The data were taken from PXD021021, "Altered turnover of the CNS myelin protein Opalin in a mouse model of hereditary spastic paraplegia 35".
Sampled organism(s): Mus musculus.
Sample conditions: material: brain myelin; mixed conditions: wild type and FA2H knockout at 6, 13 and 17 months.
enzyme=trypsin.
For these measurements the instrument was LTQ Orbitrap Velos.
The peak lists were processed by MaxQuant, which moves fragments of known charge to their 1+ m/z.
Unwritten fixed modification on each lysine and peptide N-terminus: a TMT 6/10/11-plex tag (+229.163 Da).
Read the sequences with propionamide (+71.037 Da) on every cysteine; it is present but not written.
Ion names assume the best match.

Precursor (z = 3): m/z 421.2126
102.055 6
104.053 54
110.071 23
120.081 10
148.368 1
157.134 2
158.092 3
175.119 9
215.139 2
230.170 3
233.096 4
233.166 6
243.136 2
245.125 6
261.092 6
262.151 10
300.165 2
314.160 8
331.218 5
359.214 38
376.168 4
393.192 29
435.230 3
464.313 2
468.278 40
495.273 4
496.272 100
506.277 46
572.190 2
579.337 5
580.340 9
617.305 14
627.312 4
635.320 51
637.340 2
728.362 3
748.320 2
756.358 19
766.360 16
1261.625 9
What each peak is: y1 = 175.119 | y2 = 262.151 | y3 = 393.192 | y4 = 506.277 | y5 = 635.320 | y6 = 766.360 | b1 = 359.214 | b2 = 496.272 | b3 = 627.312 | b3++ = 314.160 | b4 = 756.358 | y1-NH3 = 158.092 | y2-NH3 = 245.125 | y3-NH3 = 376.168 | y5-H2O = 617.305 | a1 = 331.218 | a2 = 468.278 | a4 = 728.362 | precursor = 1261.625 | int(EL-CO) = 215.139 | int(ME-CO) = 233.096 | int(EL) = 243.136 | int(ME) = 261.092 | immonium E = 102.055 | immonium M = 104.053 | immonium H = 110.071 | whole tag = 230.170
Proposed peptide: EHMELMSR
Match probability: 99%
Molecular formula: C49[13C]4H89N14[15N]O16S2
Explained intensity: 91%
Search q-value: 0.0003
Protein match: Disheveled-associated activator of morphogenesis 2 (Daam2, Q80U19)
Position in protein: 454-461
Taxon: Mus musculus
Neutral mass: 1260.616 Da
Order taken from the database: none